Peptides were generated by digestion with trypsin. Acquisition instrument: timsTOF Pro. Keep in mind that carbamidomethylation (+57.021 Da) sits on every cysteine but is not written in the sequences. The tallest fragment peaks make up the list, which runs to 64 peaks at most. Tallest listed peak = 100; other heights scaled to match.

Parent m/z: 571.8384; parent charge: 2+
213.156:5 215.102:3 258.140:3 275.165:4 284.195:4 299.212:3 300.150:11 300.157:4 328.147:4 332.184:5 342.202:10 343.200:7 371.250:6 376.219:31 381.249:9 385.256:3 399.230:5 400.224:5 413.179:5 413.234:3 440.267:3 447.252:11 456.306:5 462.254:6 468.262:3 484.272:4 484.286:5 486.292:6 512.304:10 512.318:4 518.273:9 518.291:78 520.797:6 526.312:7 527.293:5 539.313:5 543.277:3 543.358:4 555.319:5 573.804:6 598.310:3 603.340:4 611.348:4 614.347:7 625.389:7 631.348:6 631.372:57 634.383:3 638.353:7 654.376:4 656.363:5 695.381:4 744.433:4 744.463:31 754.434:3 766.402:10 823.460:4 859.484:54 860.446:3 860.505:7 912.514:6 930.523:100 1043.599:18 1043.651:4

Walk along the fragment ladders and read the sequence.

The neutral mass calculated from the precursor m/z 571.8384 and charge 2+ is 1141.662 Da.

y series, C-terminal end first, starting from the mass of water plus a proton (19.018):
y2 275.165: +256.147 = a gap that could be K + Q
y3 376.219: +101.054 = T
y4 447.252: +71.033 = A
y5 518.291: +71.039 = A
y6 631.372: +113.081 = L/I
y7 744.463: +113.091 = L/I
y8 859.484: +115.021 = D
y9 930.523: +71.039 = A
y10 1043.599: +113.076 = L/I
Gap between the last y ion and the whole peptide (MH+): 99.07 = V

Reading the b ions from the N-terminus, with a proton (1.007) as the start:
b2 213.156: +212.149 = a gap that could be L/I + V
b3 284.195: +71.039 = A
b4 399.230: +115.035 = D
b5 512.304: +113.074 = L/I
b6 625.389: +113.085 = L/I

Sequence with mass gaps: VLADLLAAT<256.147>. L is written for L/I.

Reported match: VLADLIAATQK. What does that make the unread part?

QK accounts for the 256.147 gap (calc. 256.154).
Total: 1141.671 Da calculated, 1141.662 Da from the precursor.

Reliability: secure
Annotated peaks: 275.17: y2; 376.22: y3; 447.25: y4; 518.29: y5; 631.37: y6; 744.46: y7; 859.48: y8; 930.52: y9; 1043.60: y10; 213.16: b2; 284.20: b3; 399.23: b4; 512.30: b5; 625.39: b6; 258.14: y2-NH3; 614.35: y6-NH3; 912.51: y9-H2O; 342.20: internal DLI; 413.23: internal LADL